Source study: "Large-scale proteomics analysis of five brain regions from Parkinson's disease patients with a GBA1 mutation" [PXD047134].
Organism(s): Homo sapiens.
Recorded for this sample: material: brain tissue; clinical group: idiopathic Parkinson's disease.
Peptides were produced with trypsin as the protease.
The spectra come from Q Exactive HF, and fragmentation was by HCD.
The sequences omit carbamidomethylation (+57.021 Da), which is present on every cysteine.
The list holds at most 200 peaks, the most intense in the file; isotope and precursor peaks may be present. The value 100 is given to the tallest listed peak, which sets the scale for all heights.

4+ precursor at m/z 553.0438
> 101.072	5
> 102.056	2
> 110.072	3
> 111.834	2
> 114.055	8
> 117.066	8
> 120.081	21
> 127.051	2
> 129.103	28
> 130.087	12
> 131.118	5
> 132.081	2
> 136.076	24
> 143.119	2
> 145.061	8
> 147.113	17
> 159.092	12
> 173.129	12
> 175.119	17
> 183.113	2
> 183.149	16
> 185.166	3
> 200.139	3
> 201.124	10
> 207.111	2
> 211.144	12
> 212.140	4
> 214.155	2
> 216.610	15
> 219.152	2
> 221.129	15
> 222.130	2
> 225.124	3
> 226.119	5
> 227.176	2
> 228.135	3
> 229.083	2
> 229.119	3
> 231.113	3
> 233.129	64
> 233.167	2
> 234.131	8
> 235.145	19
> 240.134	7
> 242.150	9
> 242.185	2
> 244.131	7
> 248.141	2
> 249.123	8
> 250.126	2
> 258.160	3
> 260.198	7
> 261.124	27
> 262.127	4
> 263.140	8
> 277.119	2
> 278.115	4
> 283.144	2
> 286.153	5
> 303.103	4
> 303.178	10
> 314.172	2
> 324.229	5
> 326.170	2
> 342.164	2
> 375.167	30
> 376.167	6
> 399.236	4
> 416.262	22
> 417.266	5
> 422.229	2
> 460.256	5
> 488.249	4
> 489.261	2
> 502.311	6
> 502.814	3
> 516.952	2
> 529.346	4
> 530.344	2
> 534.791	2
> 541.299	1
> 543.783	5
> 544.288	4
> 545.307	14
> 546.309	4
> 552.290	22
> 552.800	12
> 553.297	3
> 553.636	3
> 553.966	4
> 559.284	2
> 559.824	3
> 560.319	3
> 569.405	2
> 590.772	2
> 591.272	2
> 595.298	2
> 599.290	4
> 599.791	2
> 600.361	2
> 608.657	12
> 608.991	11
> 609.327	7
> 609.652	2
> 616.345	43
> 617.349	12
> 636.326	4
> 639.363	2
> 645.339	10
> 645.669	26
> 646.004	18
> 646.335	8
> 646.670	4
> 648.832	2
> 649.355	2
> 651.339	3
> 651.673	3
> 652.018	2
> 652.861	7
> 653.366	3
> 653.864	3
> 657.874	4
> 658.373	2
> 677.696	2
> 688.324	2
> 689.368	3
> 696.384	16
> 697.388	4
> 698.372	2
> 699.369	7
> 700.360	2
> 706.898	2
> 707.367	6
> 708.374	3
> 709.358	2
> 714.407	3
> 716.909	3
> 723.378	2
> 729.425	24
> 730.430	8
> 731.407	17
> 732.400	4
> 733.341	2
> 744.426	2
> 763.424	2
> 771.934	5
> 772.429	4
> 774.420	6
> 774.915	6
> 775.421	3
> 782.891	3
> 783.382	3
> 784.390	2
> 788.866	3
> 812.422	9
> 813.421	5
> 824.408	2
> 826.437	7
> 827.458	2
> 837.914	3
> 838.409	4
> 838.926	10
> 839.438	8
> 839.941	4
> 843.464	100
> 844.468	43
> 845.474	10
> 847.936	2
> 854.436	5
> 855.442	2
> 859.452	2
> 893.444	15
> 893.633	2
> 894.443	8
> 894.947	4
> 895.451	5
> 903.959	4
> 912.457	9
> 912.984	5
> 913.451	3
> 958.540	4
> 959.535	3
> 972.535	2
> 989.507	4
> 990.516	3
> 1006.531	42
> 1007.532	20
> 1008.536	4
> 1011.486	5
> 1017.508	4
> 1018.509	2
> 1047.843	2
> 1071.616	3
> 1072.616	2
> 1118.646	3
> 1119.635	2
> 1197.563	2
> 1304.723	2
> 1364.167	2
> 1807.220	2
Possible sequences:
#1 GSLQFEDKWDFMRPIVLK (0.90)
Modified residues: none
Error: +2.7 ppm
Explained intensity: 15%
Cleavages seen: 11 of 17
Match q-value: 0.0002
Source protein: Cullin-5 (CUL5, Q93034)
Residues: 11-28
Protein's organism: Homo sapiens
Stretches of unproven order: G1-S2, F5-E6, F11-R13, P14-V16
Peak assignments: y1 = 147.113; y2 = 260.198; y5 = 569.405; y8^2 = 502.311; y9 = 1118.646; y9^2 = 559.824; y10 = 1304.723; y10^2 = 652.861; y11^2 = 716.909; y12^2 = 774.420; y14^3 = 608.657; y15^3 = 651.339; b2 = 145.061; y1-H2O = 129.103; y1-NH3 = 130.087; y2-H2O = 242.185; y14-NH3^2 = 903.959; b2-H2O = 127.051; b3-H2O = 240.134; a2 = 117.066; Imm-Q = 101.072; Imm-E = 102.056; Imm-F = 120.081; Imm-W = 159.092; y8^2+i = 502.814; y14^3+i = 608.991; y14^3+2i = 609.327; y15^3+i = 651.673; y10^2+i = 653.366; y10^2+2i = 653.864; y12^2+i = 774.915; y12^2+2i = 775.421